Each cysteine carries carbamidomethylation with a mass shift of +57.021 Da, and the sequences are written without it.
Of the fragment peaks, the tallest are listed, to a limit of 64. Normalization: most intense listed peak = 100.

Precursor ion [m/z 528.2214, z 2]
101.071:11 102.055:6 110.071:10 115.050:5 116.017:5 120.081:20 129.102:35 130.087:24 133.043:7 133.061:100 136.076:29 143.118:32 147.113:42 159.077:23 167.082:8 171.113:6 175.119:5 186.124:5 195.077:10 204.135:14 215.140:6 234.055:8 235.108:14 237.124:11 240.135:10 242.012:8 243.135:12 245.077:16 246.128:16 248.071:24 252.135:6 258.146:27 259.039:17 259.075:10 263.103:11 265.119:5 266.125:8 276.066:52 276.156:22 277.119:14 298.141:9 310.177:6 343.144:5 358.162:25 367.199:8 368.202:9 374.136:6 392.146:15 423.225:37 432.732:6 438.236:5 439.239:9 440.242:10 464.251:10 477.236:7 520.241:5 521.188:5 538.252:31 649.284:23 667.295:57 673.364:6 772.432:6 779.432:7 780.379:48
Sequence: DCIEDFEK
P(correct): 99%
PTMs: only the fixed ones
Theoretical neutral mass: 1054.4277 Da
Precursor error: +0.5 ppm
Explained intensity: 49%
Bonds covered: 6 of 7
From protein: GTPase Obg (obg, Q8RHS8)
Location: 253-260
Precursor neutral mass: 1054.428 Da
Order taken from the database: D1-C2
Identified fragments:
m/z 102.06: imm E
m/z 120.08: imm F
m/z 129.10: y1-18
m/z 130.09: y1-17
m/z 133.04: imm C(cam)
m/z 147.11: y1
m/z 248.07: a2
m/z 258.15: y2-18
m/z 276.07: b2
m/z 276.16: y2
m/z 358.16: internal IED
m/z 374.14: internal EDF-18
m/z 392.15: internal EDF
m/z 423.23: y3
m/z 520.24: y4-18
m/z 521.19: internal EDFE
m/z 538.25: y4
m/z 649.28: y5-18
m/z 667.30: y5
m/z 780.38: y6

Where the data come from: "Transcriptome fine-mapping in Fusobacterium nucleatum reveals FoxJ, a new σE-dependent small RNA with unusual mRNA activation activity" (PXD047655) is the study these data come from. Material from Fusobacterium nucleatum subsp. nucleatum ATCC 23726 was analysed. Conditions of this sample: strain: ATCC 23726; material: cells; genome: NZ_CP028109.1. Protein digestion was performed with trypsin. MS instrument: Orbitrap Fusion | fragmentation: HCD.